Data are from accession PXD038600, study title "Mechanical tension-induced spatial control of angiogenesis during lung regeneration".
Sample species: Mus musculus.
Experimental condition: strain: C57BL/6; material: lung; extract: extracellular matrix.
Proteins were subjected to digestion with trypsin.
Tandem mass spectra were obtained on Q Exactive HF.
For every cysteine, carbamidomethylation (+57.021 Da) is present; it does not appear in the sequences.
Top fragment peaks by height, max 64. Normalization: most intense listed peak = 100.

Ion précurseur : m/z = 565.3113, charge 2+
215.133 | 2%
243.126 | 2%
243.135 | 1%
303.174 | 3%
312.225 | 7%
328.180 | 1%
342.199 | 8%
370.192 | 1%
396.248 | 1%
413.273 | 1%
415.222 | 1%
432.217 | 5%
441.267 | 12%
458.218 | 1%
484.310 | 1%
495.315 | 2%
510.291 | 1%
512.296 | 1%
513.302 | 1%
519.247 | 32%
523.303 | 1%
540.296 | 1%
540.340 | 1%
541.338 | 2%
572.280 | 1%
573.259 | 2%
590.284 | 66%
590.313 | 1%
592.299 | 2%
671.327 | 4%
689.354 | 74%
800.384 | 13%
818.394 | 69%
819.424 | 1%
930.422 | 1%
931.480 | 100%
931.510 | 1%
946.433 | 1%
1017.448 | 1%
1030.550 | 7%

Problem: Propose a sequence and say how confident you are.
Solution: VVLEVASEAGR - 0.99

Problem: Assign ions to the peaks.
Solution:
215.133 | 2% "none"
243.126 | 2% "none"
243.135 | 1% "none"
303.174 | 3% "y3"
312.225 | 7% "b3"
328.180 | 1% "none"
342.199 | 8% "internal VLE"
370.192 | 1% "none"
396.248 | 1% "none"
413.273 | 1% "a4"
415.222 | 1% "none"
432.217 | 5% "y4"
441.267 | 12% "b4"
458.218 | 1% "none"
484.310 | 1% "none"
495.315 | 2% "none"
510.291 | 1% "none"
512.296 | 1% "none"
513.302 | 1% "none"
519.247 | 32% "y5"
523.303 | 1% "none"
540.296 | 1% "none"
540.340 | 1% "b5"
541.338 | 2% "none"
572.280 | 1% "y6-H2O"
573.259 | 2% "y6-NH3"
590.284 | 66% "y6"
590.313 | 1% "none"
592.299 | 2% "none"
671.327 | 4% "none"
689.354 | 74% "y7"
800.384 | 13% "y8-H2O"
818.394 | 69% "y8"
819.424 | 1% "none"
930.422 | 1% "none"
931.480 | 100% "y9"
931.510 | 1% "none"
946.433 | 1% "none"
1017.448 | 1% "none"
1030.550 | 7% "y10"

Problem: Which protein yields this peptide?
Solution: Laminin subunit alpha-5 (Lama5, Q61001), residues 1812 to 1822; the same sequence is also encoded elsewhere (other genes: 1).

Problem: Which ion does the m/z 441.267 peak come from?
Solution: That peak, m/z 441.267, is b4: the first 4 residues (VVLE), charge 1+.